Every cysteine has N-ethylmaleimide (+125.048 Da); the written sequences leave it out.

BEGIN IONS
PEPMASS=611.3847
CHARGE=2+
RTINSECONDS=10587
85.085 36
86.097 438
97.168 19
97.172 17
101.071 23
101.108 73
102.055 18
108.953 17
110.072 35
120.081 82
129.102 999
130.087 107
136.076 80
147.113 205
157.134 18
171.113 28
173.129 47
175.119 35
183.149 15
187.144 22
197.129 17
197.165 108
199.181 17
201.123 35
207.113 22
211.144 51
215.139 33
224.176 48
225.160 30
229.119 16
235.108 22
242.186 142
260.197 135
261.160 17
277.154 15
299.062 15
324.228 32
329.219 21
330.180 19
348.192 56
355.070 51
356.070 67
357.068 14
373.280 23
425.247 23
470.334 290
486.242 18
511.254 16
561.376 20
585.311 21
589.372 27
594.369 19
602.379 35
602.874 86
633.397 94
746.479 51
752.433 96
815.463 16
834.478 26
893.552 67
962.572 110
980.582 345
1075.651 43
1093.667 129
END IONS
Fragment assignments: y1 147.113; y2 260.197; y3 373.280; y4 470.334; y5 633.397; y6 746.479; y7 893.552; y8 980.582; y9 1093.667; b2 242.186; b3 329.219; b5 589.372; b6 752.433; b7++ 425.247; b8 962.572; b9 1075.651; y1-H2O 129.102; y1-NH3 130.087; b2-H2O 224.176; b2-NH3 225.160; a1 101.108; a5 561.376; precursor-H2O++ 602.379; precursor-NH3++ 602.874; internal LS-CO 173.129; internal PL-CO 183.149; internal LS 201.123; internal SF-CO 207.113; internal PL 211.144; internal SF 235.108; internal FL 261.160; internal LY 277.154; internal PLL 324.228; internal LSF-H2O 330.180; internal LSF 348.192; internal SFLY 511.254; L/I immonium 86.097; F immonium 120.081; Y immonium 136.076
Peptide: KLSFLYPLLK [secure]
Modifications: none
Calculated mass: 1220.7533 Da
Mass error: +1.3 ppm
Explained intensity: 85%
Bonds covered: 9 of 9
Neutral mass: 1220.755 Da
Stretches of unproven order: none

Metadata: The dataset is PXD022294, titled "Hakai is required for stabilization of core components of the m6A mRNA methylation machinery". Taxon: Drosophila melanogaster. Sample conditions: strain: S2R+; material: cells; genotype: control knockdown (lacZ dsRNA). Peptides were produced with trypsin as the protease. How were the spectra acquired? On Q Exactive Plus, using HCD.